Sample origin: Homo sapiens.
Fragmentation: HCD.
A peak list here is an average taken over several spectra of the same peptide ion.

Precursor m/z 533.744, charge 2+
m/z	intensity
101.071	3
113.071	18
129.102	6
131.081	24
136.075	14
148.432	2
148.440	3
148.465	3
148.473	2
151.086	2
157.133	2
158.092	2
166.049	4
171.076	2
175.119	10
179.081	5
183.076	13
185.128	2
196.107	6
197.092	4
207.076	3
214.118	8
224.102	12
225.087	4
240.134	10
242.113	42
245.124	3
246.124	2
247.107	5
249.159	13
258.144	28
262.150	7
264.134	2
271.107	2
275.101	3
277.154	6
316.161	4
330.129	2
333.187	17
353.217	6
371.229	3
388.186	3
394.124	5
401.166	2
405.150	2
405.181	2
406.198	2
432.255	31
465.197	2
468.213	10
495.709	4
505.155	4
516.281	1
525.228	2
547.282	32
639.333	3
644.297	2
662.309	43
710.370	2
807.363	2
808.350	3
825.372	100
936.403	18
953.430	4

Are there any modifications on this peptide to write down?
Yes, acetylation on the N-terminus.

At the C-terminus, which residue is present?
It is arginine (R).

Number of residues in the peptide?
The peptide has 9 residues.

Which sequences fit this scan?
[+42.0106]-AQYDDVASR
Estimated probability: 99%

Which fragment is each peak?
ion	m/z
immonium Q	101.07
immonium Y	136.08
y1-NH3	158.09
y1	175.12
a2	214.12
b2-H2O	224.10
b2-NH3	225.09
int. VAS-H2O	240.13
b2	242.11
y2-NH3	245.12
int. VAS	258.14
y2	262.15
y3-NH3	316.16
int. DDV	330.13
y3	333.19
int. YDD	394.12
int. DDVA	401.17
b3	405.18
y4	432.26
y8-H2O++	468.21
parent-NH3++	525.23
y5	547.28
y6-H2O	644.30
y6	662.31
y7-H2O	807.36
y7-NH3	808.35
y7	825.37
y8-NH3	936.40
y8	953.43

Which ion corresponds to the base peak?
Assignment for m/z 825.372: y7, i.e. the last 7 residues (YDDVASR), charge 1+.

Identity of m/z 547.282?
m/z 547.282 is y5: the last 5 residues (DVASR), charge 1+.

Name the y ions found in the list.
y1, y2, y3, y4, y5, y6, y7 and y8.